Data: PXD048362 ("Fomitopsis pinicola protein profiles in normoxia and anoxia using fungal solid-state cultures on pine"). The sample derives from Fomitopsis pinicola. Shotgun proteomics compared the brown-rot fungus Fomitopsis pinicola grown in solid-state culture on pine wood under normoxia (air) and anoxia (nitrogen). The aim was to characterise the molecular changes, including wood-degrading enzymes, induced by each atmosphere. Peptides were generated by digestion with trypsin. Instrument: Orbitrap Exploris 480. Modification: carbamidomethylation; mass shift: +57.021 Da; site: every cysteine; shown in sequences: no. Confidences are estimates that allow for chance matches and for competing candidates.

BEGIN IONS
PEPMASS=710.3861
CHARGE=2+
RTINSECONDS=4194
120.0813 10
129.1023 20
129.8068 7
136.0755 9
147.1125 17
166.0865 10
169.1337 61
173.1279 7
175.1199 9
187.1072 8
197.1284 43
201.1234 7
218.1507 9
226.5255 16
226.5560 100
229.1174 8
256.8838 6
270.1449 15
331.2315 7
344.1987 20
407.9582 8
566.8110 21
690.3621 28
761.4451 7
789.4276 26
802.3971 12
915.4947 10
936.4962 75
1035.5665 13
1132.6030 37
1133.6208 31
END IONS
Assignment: SSIPVFVCGAALAK 0.99
Mods: only the fixed ones
Precursor mass error: -1.1 ppm
Explained intensity: 62%
Bond coverage: 8 of 13
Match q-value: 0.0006
Measured neutral mass: 1418.758 Da
Annotation: {"Imm-F": 120.0813, "y1-18": 129.1023, "y1": 147.1125, "PV-28 internal": 169.1337, "PV internal": 197.1284, "y2-17": 201.1234, "y2": 218.1507, "b3-18": 270.1449, "y3": 331.2315, "PVF internal": 344.1987, "y11(2+)": 566.8110, "y7": 690.3621, "y8": 789.4276, "y9": 936.4962, "y10": 1035.5665, "y11": 1132.6030}